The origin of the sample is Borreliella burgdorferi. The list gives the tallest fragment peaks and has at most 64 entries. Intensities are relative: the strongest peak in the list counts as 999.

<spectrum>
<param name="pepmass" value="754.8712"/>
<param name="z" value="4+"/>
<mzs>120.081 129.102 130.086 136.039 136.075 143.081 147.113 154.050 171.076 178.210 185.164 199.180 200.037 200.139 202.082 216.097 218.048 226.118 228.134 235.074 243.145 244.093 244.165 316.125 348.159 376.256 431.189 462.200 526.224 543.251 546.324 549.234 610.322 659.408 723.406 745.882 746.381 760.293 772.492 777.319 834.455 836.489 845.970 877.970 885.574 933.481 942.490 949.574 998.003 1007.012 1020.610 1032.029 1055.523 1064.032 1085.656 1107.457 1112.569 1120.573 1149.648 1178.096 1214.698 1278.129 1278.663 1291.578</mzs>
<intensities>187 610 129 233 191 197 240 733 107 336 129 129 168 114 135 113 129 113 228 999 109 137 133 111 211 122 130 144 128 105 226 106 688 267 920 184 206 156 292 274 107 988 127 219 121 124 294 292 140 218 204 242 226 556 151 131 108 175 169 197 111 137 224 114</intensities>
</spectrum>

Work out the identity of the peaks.
147.11 y1
376.26 y3
610.32 y5
723.41 y6
836.49 y7
949.57 y8
1020.61 y9
1149.65 y10
834.46 y14++
877.97 y15++
942.49 y16++
1007.01 y17++
1064.03 y18++
1120.57 y19++
1278.13 y22++
235.07 b2
348.16 b3
462.20 b4
549.23 b5
777.32 b7
129.10 y1-H2O
130.09 y1-NH3
546.32 y5-CH4SO
659.41 y6-CH4SO
772.49 y7-CH4SO
885.57 y8-CH4SO
1085.66 y10-CH4SO
1214.70 y11-CH4SO
845.97 y15-CH4SO++
933.48 y16-H2O++
998.00 y17-H2O++
1032.03 y18-CH4SO++
1055.52 y18-NH3++
171.08 b2-CH4SO
760.29 b7-NH3
200.14 internal-LN-CO
202.08 internal-NS
216.10 internal-NE-CO
228.13 internal-LN
243.15 internal-NK
244.09 internal-NE
316.13 internal-NSN
120.08 imm. F

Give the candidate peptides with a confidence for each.
SM(ox)LNSNNLNEESFNKEEAIILSM(ox)TKK - 0.99